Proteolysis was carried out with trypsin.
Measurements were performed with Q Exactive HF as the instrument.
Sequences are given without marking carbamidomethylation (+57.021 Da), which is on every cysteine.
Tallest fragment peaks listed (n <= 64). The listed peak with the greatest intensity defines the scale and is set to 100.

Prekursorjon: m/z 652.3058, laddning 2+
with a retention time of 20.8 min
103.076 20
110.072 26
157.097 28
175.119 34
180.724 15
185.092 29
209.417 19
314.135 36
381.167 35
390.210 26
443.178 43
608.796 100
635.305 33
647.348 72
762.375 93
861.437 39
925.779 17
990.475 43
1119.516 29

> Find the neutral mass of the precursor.
Multiplying (m/z − 1.00728) by 2 gives a neutral mass of 1302.597 Da.

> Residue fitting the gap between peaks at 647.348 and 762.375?
The interval measures 115.027 and matches aspartate (D), residue mass 115.027.

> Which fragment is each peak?
608.80: y10^2+; 762.38: y6; 647.35: y5; 443.18: b4; 861.44: y7; 314.14: b3; 175.12: y1; 185.09: b2; 157.10: a2; 390.21: y3

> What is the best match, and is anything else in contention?
SPEEVDKESQR
Assignment confidence: 0.90

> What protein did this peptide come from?
Nestin (NES, P48681), residues 905 to 915.